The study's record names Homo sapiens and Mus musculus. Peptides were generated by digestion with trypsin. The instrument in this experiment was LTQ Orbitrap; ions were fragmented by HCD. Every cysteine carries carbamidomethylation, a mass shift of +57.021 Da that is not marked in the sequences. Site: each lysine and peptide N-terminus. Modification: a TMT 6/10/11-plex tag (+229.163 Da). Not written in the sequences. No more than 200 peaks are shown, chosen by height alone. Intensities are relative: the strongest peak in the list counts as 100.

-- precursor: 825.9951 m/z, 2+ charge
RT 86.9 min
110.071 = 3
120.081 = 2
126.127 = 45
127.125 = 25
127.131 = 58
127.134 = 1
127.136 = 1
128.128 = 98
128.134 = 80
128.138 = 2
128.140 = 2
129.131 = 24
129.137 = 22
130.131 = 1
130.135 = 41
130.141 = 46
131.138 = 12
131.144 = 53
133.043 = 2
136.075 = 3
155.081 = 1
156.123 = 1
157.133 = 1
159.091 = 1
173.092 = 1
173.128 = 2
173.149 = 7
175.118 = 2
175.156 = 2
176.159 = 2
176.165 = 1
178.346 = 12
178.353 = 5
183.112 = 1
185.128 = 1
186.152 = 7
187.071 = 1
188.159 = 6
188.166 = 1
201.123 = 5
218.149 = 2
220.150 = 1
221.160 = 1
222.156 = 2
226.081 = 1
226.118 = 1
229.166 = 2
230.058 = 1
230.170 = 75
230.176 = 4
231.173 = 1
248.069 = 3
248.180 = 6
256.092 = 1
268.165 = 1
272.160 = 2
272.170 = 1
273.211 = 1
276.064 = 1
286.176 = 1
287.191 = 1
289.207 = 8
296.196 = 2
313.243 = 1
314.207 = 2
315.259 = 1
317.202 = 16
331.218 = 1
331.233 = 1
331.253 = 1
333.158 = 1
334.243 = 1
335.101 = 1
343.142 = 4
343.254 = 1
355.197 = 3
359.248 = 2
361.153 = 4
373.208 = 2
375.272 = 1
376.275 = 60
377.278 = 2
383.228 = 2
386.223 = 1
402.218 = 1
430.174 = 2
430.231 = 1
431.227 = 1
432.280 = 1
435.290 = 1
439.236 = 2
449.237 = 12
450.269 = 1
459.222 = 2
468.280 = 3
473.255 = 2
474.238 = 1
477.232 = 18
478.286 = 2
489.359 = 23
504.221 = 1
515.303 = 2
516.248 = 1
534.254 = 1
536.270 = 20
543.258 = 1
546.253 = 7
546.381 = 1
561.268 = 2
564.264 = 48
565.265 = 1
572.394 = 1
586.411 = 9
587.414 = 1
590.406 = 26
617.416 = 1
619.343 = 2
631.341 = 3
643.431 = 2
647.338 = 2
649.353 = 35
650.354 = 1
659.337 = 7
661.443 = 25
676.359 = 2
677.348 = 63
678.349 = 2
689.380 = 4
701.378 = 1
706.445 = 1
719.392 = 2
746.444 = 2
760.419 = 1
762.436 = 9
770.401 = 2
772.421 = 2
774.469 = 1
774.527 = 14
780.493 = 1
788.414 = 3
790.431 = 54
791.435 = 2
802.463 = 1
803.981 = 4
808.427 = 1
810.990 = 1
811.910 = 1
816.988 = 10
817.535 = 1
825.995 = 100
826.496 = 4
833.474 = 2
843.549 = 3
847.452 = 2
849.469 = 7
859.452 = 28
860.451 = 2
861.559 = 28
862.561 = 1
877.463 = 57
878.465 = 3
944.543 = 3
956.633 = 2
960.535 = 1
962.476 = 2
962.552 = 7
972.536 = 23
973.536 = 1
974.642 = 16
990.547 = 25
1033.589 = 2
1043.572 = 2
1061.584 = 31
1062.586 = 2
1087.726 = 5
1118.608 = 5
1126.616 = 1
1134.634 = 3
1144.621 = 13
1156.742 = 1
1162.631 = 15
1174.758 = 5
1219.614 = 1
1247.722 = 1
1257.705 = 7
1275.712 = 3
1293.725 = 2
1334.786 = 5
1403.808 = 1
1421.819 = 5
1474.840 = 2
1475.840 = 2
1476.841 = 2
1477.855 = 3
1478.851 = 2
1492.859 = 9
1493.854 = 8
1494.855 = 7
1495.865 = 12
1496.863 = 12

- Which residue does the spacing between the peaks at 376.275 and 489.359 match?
  The peaks are 113.084 apart, matching leucine or isoleucine (L/I) with residue mass 113.084.

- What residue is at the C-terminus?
  Lysine [K].

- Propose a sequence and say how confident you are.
  SCSLLSLATIK (99%)

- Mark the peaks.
  376.275 y_1 | 489.359 y_2 | 590.406 y_3 | 661.443 y_4 | 774.527 y_5 | 861.559 y_6 | 974.642 y_7 | 1087.726 y_8 | 1174.758 y_9 | 1334.786 y_10 | 317.202 b_1 | 477.232 b_2 | 564.264 b_3 | 677.348 b_4 | 790.431 b_5 | 877.463 b_6 | 990.547 b_7 | 1061.584 b_8 | 1162.631 b_9 | 1275.712 b_10 | 359.248 y_1-NH3 | 572.394 y_3-H2O | 643.431 y_4-H2O | 843.549 y_6-H2O | 956.633 y_7-H2O | 1156.742 y_9-H2O | 459.222 b_2-H2O | 546.253 b_3-H2O | 659.337 b_4-H2O | 772.421 b_5-H2O | 859.452 b_6-H2O | 972.536 b_7-H2O | 1043.572 b_8-H2O | 1144.621 b_9-H2O | 1257.705 b_10-H2O | 289.207 a_1 | 449.237 a_2 | 536.270 a_3 | 649.353 a_4 | 762.436 a_5 | 849.469 a_6 | 962.552 a_7 | 1033.589 a_8 | 1134.634 a_9 | 1247.722 a_10 | 816.988 parent-H2O^2+ | 825.995 parent^2+ | 155.081 internal AT-H2O | 157.133 internal LA-CO | 173.092 internal AT | 173.128 internal SL-CO | 183.112 internal SL-H2O | 185.128 internal LA | 201.123 internal SL | 230.058 internal CS-H2O | 248.069 internal CS | 268.165 internal LAT-H2O | 272.160 internal SLA | 286.176 internal LAT | 296.196 internal SLL-H2O | 314.207 internal SLL | 343.142 internal CSL-H2O | 361.153 internal CSL | 373.208 internal SLAT | 474.238 internal CSLL | 133.043 imm(C(cam)) | 230.170 intact tag | 126.127 tag reporter | 127.125 tag reporter | 127.131 tag reporter | 127.134 tag reporter | 127.136 tag reporter | 128.128 tag reporter | 128.134 tag reporter | 128.138 tag reporter | 128.140 tag reporter | 129.131 tag reporter | 129.137 tag reporter | 130.131 tag reporter | 130.135 tag reporter | 130.141 tag reporter | 131.138 tag reporter | 131.144 tag reporter | 231.173 intact tag M+1 | 377.278 y_1 M+1 | 565.265 b_3 M+1 | 650.354 a_4 M+1 | 678.349 b_4 M+1 | 791.435 b_5 M+1 | 826.496 parent^2+ M+1 | 860.451 b_6-H2O M+1 | 862.561 y_6 M+1 | 878.465 b_6 M+1 | 973.536 b_7-H2O M+1 | 1062.586 b_8 M+1

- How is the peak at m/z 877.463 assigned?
  It is b_6 at m/z 877.463: the first 6 residues (SCSLLS), charge 1+.

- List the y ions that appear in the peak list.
  y1, y2, y3, y4, y5, y6, y7, y8, y9 and y10.